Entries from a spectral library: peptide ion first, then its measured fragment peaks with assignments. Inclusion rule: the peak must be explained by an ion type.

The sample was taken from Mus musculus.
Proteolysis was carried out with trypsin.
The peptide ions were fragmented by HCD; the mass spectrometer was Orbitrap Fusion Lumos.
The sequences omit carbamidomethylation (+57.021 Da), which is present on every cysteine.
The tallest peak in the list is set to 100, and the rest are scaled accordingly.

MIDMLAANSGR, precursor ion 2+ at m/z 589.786
[
217.137|68 (a2+)
245.131|17 (b2+)
360.158|48 (b3+)
433.215|10 (y4+)
491.199|8 (b4+)
504.252|29 (y5+)
575.289|75 (y6+)
688.373|39 (y7+)
819.413|21 (y8+)
934.440|100 (y9+)
]
Posterior probability: 99%

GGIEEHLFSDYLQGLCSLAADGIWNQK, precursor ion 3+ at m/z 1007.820
[
159.091|24 (immonium W)
361.154|20 (internal LCS)
389.214|34 (y3+)
575.294|57 (y4+)
736.361|18 (b7+)
745.398|51 (y6+)
773.862|31 (b14++)
860.426|36 (y7+)
883.430|22 (b8+)
931.463|71 (y8+)
1002.499|100 (y9+)
1085.492|30 (b10+)
1115.580|30 (y10+)
1202.614|43 (y11+)
1248.553|36 (b11+)
1361.635|42 (b12+)
1362.643|75 (y12+)
1489.695|24 (b13+)
1532.753|27 (y14+)
1546.719|21 (b14+)
1659.795|17 (b15+)
]
Posterior probability: 99%

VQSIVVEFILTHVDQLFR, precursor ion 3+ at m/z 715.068
[
211.108|48 (b2-NH3+)
228.134|63 (b2+)
777.426|34 (y6+)
808.942|61 (y13++)
858.478|40 (y14++)
858.974|56 (y14++ iso1)
914.483|54 (y7+)
958.536|100 (y16++)
1015.530|66 (y8+)
1128.611|84 (y9+)
1241.699|30 (y10+)
]
Posterior probability: 99%

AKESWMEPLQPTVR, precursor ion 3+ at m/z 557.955
[
175.119|8 (y1+)
236.647|10 (y4++)
291.671|6 (y5-H2O++)
339.202|11 (internal PLQ)
375.234|5 (y3+)
405.745|13 (y7++)
472.287|100 (y4+)
583.320|8 (y5-NH3+)
600.346|33 (y5+)
602.293|6 (b5+)
713.430|11 (y6+)
733.332|12 (b6+)
810.482|30 (y7+)
862.375|21 (b7+)
1072.512|10 (b9+)
]
Posterior probability: 99%

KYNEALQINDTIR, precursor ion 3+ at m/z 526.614
[
136.076|5 (immonium Y)
175.119|16 (y1+)
242.150|8 (internal LQ)
288.203|5 (y2+)
303.648|7 (b5++)
315.130|6 (internal NEA)
389.251|22 (y3+)
421.230|9 (y7-H2O++)
428.214|4 (internal NEAL)
478.194|5 (internal YNEA)
504.277|25 (y4+)
535.252|28 (b4+)
578.294|5 (a5+)
588.278|4 (b5-H2O+)
589.263|8 (b5-NH3+)
601.295|13 (y5-NH3+)
606.288|57 (b5+)
618.321|100 (y5+)
691.376|8 (a6+)
714.378|6 (y6-NH3+)
719.372|41 (b6+)
731.404|68 (y6+)
829.420|6 (b7-H2O+)
830.404|11 (b7-NH3+)
842.436|21 (y7-NH3+)
847.430|34 (b7+)
859.462|18 (y7+)
]
Posterior probability: 99%